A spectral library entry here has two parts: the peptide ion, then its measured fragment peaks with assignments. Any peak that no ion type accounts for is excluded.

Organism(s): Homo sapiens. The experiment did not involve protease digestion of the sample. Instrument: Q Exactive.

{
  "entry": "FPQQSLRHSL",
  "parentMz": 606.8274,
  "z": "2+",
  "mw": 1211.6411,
  "peaks": {"120.08": [6, "imm F"],"217.13": [8, "a2"],"245.13": [6, "b2"],"356.19": [4, "y3"],"512.29": [5, "y4"],"712.41": [15, "y6"],"840.47": [27, "y7"],"968.53": [35, "y8"],"1047.57": [14, "y9-H2O"],"1065.58": [100, "y9"]}
}
Confidence: high

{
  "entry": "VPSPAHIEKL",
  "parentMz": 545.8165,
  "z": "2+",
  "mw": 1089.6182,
  "peaks": {"157.10": [7, "internal PS-CO"],"169.13": [8, "a2"],"185.09": [13, "internal PS"],"197.13": [8, "b2"],"260.20": [8, "y2"],"284.16": [4, "b3"],"548.28": [5, "internal PAHIE"],"603.32": [5, "internal PSPAHI"],"639.38": [10, "y5"],"676.37": [9, "internal PAHIEK"],"807.47": [65, "y7"],"831.43": [7, "b8"],"876.50": [8, "y8-H2O"],"894.50": [47, "y8"],"959.52": [5, "b9"],"973.55": [9, "y9-H2O"],"991.56": [100, "y9"]}
}
Confidence: high

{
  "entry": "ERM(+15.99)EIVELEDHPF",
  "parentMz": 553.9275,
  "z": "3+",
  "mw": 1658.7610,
  "peaks": {"120.08": [31, "imm F"],"263.14": [22, "y2"],"382.14": [15, "internal EDH"],"495.22": [13, "internal LEDH"],"515.23": [10, "y4"],"544.22": [16, "b4-H2O"],"562.23": [57, "b4"],"611.32": [10, "b5-CH4SO"],"644.27": [30, "y5"],"675.31": [100, "b5"],"757.35": [47, "y6"],"774.38": [34, "b6"],"839.43": [11, "b7-CH4SO"],"868.38": [28, "y7-H2O"],"886.39": [35, "y7"],"903.43": [33, "b7"],"985.47": [18, "y8"]}
}
Confidence: high